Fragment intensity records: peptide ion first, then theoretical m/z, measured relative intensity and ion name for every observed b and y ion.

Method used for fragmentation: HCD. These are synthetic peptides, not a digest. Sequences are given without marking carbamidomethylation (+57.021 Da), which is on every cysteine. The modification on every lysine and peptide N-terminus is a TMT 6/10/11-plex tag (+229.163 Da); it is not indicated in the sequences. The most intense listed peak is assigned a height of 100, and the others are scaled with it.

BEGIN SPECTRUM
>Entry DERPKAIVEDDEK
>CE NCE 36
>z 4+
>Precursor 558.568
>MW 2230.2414
315.674	18.4 <b3++>
345.197	71.0 <b1>
376.276	79.0 <y1>
385.901	7.9 <b6+++>
423.596	15.8 <b7+++>
456.619	15.8 <b8+++>
474.240	7.9 <b2>
499.633	39.5 <b9+++>
505.318	47.4 <y2>
537.975	89.5 <b10+++>
542.829	13.2 <b5++>
576.317	86.9 <b11+++>
586.677	13.2 <y11+++>
619.332	21.1 <b12+++>
620.345	50.0 <y3>
629.691	100.0 <y12+++>
684.424	10.5 <b8++>
735.372	36.8 <y4>
748.945	10.5 <b9++>
801.461	21.1 <y10++>
806.459	13.2 <b10++>
863.972	15.8 <b11++>
864.415	23.7 <y5>
928.494	5.3 <b12++>
963.483	10.5 <y6>
END SPECTRUM

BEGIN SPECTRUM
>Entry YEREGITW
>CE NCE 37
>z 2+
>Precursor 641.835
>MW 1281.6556
205.097	94.6 <y1>
306.145	100.0 <y2>
393.234	37.8 <b1>
404.214	18.9 <b4++>
419.229	8.1 <y3>
432.724	51.4 <b5++>
489.266	24.3 <b6++>
522.276	62.2 <b2>
539.790	48.7 <b7++>
761.394	43.2 <y6>
807.420	5.4 <b4>
864.441	18.9 <b5>
890.437	24.3 <y7>
977.525	18.9 <b6>
1078.573	5.4 <b7>
END SPECTRUM

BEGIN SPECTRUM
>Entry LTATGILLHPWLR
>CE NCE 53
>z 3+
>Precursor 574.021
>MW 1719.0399
175.119	42.0 <y1>
288.203	12.0 <y2>
343.254	44.0 <b1>
444.302	53.0 <b2>
474.282	11.0 <y3>
515.339	36.0 <b3>
571.335	50.0 <y4>
616.387	39.0 <b4>
673.408	100.0 <b5>
708.394	6.0 <y5>
786.492	21.0 <b6>
821.478	3.0 <y6>
899.576	4.0 <b7>
934.562	2.0 <y7>
END SPECTRUM